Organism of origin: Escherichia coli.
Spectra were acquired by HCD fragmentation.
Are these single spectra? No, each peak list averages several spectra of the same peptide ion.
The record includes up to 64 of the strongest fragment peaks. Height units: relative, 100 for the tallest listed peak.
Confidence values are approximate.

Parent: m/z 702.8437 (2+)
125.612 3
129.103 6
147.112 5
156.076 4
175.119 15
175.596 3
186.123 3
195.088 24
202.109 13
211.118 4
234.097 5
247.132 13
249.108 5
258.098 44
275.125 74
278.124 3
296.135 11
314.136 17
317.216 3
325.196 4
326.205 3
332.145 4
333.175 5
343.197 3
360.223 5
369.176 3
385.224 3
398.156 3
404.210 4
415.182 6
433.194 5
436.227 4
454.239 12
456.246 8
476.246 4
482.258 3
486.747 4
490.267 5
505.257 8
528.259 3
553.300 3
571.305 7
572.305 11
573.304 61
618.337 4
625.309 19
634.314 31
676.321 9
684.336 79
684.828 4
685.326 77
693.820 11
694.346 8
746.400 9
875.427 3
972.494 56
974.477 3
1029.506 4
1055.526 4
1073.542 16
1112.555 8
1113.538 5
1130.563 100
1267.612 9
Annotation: {"y1": 175.119, "y5": 618.337, "y6": 746.400, "y8": 972.494, "y8^2": 486.747, "y9": 1073.542, "y10": 1130.563, "y11": 1267.612, "y11^2": 634.314, "b2": 275.125, "b3": 332.145, "b4": 433.194, "y9-18": 1055.526, "y10-18": 1112.555, "y10-17": 1113.538, "y11-18^2": 625.309, "b3-18": 314.136, "b4-18": 415.182, "a2": 247.132, "int HG": 195.088, "int HGT-18": 278.124, "int HGT": 296.135}
Proposed sequence: HHGTPEQAQMIR
Probability: 99%
Bonds covered: 7 of 11
Source protein: Octaprenyl diphosphate synthase (ispB, P0AD57)
Taxon: Escherichia coli